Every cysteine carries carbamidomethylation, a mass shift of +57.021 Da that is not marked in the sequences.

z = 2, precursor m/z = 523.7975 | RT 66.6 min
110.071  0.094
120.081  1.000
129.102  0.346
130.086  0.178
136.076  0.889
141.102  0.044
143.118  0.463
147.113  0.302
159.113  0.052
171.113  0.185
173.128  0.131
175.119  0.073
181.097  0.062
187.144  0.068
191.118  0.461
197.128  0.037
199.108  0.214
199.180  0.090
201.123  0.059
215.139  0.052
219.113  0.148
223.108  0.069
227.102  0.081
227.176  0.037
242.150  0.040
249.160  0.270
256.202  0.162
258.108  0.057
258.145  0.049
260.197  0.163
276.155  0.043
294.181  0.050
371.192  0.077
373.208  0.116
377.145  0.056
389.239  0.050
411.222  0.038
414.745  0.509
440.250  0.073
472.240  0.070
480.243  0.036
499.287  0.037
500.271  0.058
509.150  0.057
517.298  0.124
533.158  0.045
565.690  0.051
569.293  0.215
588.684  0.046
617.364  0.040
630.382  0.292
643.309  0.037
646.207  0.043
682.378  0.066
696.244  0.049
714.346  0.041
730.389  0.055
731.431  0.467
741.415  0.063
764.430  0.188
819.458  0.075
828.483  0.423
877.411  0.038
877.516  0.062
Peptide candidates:
* FAPTIQEIK (0.99)
Modifications: none; Calculated monoisotopic mass: 1045.5808 Da; Error: -0.3 ppm; Matched intensity: 60%; Cleavages seen: 7 of 8; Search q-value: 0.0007
Peak labels: imm(F) (120.081), y1-H2O (129.102), y1-NH3 (130.086), y1 (147.113), internal PT-CO (171.113), internal PT-H2O (181.097), internal TI-CO (187.144), a2 (191.118), internal TI-H2O (197.128), internal PT (199.108), internal TI (215.139), b2 (219.113), internal IQ (242.150), internal QE (258.108), y2 (260.197), internal IQE (371.192), y3 (389.239), y7++ (414.745), internal PTIQ (440.250), internal TIQE (472.240), y4-H2O (499.287), y4-NH3 (500.271), y4 (517.298), internal PTIQE (569.293), y5 (630.382), internal PTIQEI (682.378), y6 (731.431), y7 (828.483)

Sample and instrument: The sample under study is from Bos taurus. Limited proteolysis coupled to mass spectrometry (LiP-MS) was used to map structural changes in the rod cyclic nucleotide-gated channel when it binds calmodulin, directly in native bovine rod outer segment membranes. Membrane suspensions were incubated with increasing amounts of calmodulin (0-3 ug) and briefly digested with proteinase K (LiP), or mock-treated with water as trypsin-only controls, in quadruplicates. Sample conditions: material: rod outer segment membranes. Protein cleavage by trypsin. Tandem mass spectra were obtained on Orbitrap Exploris 480 by means of HCD fragmentation.